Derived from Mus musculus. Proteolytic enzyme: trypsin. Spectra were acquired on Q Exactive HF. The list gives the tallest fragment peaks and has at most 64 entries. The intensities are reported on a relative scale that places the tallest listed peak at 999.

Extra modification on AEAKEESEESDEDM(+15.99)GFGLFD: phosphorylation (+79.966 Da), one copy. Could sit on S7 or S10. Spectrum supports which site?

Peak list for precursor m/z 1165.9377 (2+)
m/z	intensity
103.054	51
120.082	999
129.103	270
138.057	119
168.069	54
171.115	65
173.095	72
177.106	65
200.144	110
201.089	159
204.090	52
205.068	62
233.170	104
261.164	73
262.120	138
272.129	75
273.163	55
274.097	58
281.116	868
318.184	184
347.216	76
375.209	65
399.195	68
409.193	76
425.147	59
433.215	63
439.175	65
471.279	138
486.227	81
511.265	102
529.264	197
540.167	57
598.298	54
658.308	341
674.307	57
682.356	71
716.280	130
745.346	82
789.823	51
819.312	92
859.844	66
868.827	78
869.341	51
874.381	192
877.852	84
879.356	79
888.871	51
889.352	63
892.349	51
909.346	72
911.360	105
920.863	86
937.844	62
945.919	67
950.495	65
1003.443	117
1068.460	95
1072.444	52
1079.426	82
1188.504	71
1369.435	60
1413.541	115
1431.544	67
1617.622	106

Site assignment: S10 (AEAKEESEES(+79.97)DEDM(+15.99)GFGLFD). The fragment evidence, b7 at 745.346, b8 at 874.381 and b9 at 1003.443, agrees with S10 but not with S7.

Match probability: 99%
Fragment assignments: 120.082 -> imm(F); 281.116 -> y2; 658.308 -> b6; 529.264 -> b5; 874.381 -> b8; 318.184 -> internal-FGL; 201.089 -> b2; 262.120 -> internal-GFG; 716.280 -> b13-H3PO4++; 1003.443 -> b9; 200.144 -> internal-AK; 511.265 -> b5-H2O; 745.346 -> b7; 272.129 -> b3; 261.164 -> internal-LF; 173.095 -> a2; 1431.544 -> b13-H3PO4; 171.115 -> internal-GL; 375.209 -> internal-GFGL; 433.215 -> y4-H2O; 205.068 -> internal-M(+15.99)G; 598.298 -> y5; 1072.444 -> b10-H3PO4